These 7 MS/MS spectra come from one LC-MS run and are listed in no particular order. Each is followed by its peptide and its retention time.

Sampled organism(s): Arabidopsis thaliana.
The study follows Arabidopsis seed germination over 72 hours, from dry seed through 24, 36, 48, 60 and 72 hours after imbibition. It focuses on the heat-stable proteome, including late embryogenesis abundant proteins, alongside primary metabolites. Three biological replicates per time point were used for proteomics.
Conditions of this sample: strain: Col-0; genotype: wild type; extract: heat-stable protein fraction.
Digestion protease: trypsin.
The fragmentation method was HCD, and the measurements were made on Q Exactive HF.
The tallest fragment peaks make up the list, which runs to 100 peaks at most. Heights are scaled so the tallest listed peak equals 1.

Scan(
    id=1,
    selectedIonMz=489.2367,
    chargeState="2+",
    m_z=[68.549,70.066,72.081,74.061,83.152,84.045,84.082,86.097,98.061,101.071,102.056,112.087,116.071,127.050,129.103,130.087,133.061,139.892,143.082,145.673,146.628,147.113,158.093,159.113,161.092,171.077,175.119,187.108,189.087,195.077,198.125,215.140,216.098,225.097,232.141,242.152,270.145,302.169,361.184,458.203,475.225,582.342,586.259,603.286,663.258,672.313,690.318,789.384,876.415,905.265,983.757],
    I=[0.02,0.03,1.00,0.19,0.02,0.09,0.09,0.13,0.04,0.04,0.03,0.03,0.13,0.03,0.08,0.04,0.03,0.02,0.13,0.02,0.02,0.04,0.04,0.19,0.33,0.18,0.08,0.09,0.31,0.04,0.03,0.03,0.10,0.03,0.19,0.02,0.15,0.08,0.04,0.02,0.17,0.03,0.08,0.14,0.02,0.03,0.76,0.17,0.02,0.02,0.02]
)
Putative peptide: TSVSQNEGR - secure, 99%
Fragment assignments:
mz,ion
72.081,imm. V
74.061,a1
84.045,imm. E-H2O
101.071,imm. Q
102.056,imm. E
112.087,imm. R-NH3
158.093,y1-NH3
159.113,internal SV-CO
161.092,a2
171.077,b2-H2O
175.119,y1
187.108,internal SV
189.087,b2
216.098,internal SQ
232.141,y2
270.145,b3-H2O
361.184,y3
458.203,y4-NH3
475.225,y4
586.259,y5-NH3
603.286,y5
672.313,y6-H2O
690.318,y6
789.384,y7
876.415,y8
tR = 6.6 min

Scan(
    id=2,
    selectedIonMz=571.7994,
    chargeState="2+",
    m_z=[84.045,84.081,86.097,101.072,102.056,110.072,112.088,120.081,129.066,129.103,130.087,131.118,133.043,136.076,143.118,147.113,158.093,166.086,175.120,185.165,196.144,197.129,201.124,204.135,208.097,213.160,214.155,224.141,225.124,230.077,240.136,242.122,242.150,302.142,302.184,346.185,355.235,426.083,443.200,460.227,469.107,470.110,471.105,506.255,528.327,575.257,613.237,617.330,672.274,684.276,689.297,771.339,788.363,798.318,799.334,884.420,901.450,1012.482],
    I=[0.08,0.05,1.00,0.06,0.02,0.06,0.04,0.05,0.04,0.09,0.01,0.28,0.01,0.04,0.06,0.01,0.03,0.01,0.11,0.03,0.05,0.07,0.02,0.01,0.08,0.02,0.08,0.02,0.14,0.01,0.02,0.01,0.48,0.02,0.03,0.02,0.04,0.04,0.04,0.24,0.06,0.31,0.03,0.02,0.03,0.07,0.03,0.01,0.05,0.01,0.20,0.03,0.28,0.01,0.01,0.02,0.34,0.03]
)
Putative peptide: IQIVNDNGNR - secure, 99%
Fragment assignments:
mz,ion
84.045,imm. Q-NH3
86.097,imm. L/I
101.072,imm. Q
112.088,imm. R-NH3
158.093,y1-NH3
175.120,y1
185.165,internal IV-CO
213.160,internal IV
214.155,a2
224.141,b2-H2O
225.124,b2-NH3
230.077,internal ND
242.150,b2
346.185,y3
355.235,b3
443.200,y4-NH3
460.227,y4
506.255,y9-H2O(2+)
575.257,y5
672.274,y6-NH3
689.297,y6
771.339,y7-NH3
788.363,y7
884.420,y8-NH3
901.450,y8
1012.482,y9-NH3
tR = 28.1 min

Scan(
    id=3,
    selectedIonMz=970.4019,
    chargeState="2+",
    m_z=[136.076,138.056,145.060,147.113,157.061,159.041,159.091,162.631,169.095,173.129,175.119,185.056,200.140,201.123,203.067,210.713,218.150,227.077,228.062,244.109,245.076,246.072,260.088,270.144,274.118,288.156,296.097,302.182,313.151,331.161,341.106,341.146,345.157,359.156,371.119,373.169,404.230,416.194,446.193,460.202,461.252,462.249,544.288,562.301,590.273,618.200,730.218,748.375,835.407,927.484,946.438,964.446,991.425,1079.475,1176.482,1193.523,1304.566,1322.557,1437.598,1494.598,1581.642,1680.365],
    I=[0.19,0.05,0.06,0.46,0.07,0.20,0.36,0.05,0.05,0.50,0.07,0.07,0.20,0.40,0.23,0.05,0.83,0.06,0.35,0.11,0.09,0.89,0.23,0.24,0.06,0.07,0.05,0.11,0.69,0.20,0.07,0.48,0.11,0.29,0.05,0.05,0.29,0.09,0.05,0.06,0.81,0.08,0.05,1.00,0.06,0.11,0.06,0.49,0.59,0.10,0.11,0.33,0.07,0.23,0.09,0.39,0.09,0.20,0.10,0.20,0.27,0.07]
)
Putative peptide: (carb)-DSLSGDENDESWTGWAK - probable, 90%
Fragment assignments:
mz,ion
145.060,internal SG
147.113,y1
159.041,b1
159.091,imm. W
200.140,y2-H2O
201.123,y2-NH3
218.150,y2
228.062,b2-H2O
244.109,internal GW
245.076,internal DE
246.072,b2
260.088,internal SGD
270.144,internal SLS-H2O
274.118,internal SW
288.156,internal SLS
331.161,a3
341.146,b3-H2O
345.157,internal WTG
359.156,b3
404.230,y3
416.194,internal TGWA
446.193,b4
461.252,y4
544.288,y5-H2O
562.301,y5
748.375,y6
835.407,y7
946.438,y8-H2O
964.446,y8
1079.475,y9
1176.482,y10-NH3
1193.523,y10
1304.566,y11-H2O
1322.557,y11
1437.598,y12
1494.598,y13
1581.642,y14
tR = 68.2 min

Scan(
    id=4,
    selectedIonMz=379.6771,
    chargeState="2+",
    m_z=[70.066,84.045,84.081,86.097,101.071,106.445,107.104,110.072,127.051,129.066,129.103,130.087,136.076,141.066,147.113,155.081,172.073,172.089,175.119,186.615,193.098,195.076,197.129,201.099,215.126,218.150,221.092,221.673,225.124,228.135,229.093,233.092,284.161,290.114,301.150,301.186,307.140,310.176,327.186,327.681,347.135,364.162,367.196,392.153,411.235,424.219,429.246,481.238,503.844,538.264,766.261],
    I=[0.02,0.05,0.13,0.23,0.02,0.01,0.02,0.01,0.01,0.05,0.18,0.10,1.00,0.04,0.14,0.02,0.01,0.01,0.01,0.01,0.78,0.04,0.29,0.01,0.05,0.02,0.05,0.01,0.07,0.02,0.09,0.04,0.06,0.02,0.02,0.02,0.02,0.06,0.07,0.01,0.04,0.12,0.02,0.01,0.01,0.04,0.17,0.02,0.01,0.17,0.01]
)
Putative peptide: GYGGGGYK - secure, 99%
Fragment assignments:
mz,ion
84.081,imm. K-NH3
129.103,y1-H2O
130.087,y1-NH3
136.076,imm. Y
147.113,y1
172.073,internal GGG
193.098,a2
221.092,b2
229.093,internal GGGG
310.176,y2
364.162,a5
367.196,y3
392.153,b5
424.219,y4
481.238,y5
538.264,y6
tR = 12.8 min

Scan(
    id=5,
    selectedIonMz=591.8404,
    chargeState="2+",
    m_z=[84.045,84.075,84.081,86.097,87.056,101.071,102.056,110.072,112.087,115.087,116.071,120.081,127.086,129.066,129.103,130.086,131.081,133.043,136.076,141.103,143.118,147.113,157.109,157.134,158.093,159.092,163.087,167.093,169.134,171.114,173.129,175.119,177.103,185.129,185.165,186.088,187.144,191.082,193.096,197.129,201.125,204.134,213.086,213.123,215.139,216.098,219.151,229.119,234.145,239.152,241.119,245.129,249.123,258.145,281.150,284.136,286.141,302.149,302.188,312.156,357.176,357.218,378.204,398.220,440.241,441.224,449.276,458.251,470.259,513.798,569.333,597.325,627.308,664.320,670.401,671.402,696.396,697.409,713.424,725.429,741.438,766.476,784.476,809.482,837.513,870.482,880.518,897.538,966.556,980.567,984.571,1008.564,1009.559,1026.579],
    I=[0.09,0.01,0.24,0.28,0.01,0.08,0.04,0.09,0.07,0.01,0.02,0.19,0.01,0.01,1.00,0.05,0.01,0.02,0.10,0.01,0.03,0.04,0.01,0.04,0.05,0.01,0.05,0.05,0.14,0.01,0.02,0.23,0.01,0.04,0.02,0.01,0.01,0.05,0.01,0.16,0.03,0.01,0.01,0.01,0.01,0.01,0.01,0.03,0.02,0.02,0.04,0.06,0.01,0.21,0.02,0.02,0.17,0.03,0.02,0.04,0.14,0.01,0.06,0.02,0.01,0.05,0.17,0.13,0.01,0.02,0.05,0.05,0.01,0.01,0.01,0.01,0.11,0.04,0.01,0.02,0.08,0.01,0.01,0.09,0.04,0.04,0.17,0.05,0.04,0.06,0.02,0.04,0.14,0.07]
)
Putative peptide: (cam)-VEAIVRPWR - probable, 90%
Fragment assignments:
mz,ion
84.045,imm. E-H2O
86.097,imm. L/I
102.056,imm. E
112.087,imm. R-NH3
129.103,a1
157.109,y1-H2O
157.134,internal AI-CO
158.093,y1-NH3
159.092,imm. W
175.119,y1
185.129,internal AI
258.145,a2
286.141,b2
357.176,b3
357.218,y5(2+)
440.241,y3-H2O
441.224,y3-NH3
449.276,y7(2+)
458.251,y3
470.259,b4
513.798,y8(2+)
569.333,b5
597.325,y4-NH3
696.396,y5-NH3
713.424,y5
725.429,b6
809.482,y6-NH3
880.518,y7-NH3
897.538,y7
980.567,a8
1008.564,b8
1009.559,y8-NH3
1026.579,y8
tR = 40.6 min

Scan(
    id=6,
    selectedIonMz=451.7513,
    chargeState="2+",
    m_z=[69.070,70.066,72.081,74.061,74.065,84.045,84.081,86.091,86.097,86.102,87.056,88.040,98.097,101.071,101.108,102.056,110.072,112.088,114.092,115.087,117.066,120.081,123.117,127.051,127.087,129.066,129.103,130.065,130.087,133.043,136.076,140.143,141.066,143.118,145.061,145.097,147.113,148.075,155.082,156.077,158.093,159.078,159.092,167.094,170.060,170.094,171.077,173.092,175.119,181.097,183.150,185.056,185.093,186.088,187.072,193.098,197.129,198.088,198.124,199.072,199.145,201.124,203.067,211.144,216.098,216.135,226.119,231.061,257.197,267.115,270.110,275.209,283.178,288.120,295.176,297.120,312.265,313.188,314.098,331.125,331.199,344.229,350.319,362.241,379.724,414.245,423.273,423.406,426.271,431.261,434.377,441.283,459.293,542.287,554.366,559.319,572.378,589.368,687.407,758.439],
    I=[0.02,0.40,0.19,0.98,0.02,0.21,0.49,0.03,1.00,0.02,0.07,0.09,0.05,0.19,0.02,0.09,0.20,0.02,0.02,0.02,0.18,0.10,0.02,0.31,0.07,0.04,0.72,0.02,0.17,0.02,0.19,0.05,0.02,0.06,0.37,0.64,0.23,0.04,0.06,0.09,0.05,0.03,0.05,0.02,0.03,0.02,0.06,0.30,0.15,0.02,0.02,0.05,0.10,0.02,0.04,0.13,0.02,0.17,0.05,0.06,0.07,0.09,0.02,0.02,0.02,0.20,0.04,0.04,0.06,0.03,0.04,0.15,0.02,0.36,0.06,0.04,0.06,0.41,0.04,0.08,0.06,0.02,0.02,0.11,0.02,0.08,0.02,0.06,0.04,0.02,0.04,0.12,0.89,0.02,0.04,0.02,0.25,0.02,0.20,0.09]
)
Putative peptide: (carb)-TADLPSKK - probable, 90%
Fragment assignments:
mz,ion
70.066,imm. P
74.061,imm. T
84.081,imm. K-NH3
86.097,imm. L/I
88.040,imm. D
101.108,imm. K
117.066,a1
129.103,y1-H2O
130.087,y1-NH3
145.061,b1
147.113,y1
198.088,b2-H2O
216.098,b2
257.197,y2-H2O
275.209,y2
295.176,internal PSK-H2O
313.188,internal PSK
331.125,b3
344.229,y3-H2O
362.241,y3
379.724,y7(2+)
426.271,internal LPSK
441.283,y4-H2O
459.293,y4
554.366,y5-H2O
572.378,y5
687.407,y6
758.439,y7
tR = 21.4 min

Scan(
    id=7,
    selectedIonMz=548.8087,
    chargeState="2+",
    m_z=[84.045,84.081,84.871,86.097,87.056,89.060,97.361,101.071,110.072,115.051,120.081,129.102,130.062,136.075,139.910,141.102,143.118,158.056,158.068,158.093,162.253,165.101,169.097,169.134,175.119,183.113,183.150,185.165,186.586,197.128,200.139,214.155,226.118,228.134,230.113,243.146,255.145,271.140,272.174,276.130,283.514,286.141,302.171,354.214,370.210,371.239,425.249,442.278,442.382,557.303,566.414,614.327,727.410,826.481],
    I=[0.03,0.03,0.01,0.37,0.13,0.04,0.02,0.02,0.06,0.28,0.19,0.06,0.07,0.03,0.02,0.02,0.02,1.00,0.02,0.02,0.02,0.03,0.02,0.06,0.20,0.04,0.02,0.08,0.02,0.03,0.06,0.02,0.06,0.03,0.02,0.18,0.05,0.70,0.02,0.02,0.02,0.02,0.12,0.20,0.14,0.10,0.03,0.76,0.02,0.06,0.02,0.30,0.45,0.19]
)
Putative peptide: (carb)-NIVIGDAPVR - probable, 90%
Fragment assignments:
mz,ion
86.097,imm. L/I
87.056,imm. N
130.062,a1
141.102,internal AP-CO
158.056,b1
158.093,y1-NH3
169.097,internal AP
169.134,internal PV-CO
175.119,y1
197.128,internal PV
243.146,a2
271.140,b2
286.141,internal IGD
354.214,y3-NH3
370.210,b3
371.239,y3
425.249,y4-NH3
442.278,y4
557.303,y5
614.327,y6
727.410,y7
826.481,y8
tR = 56.8 min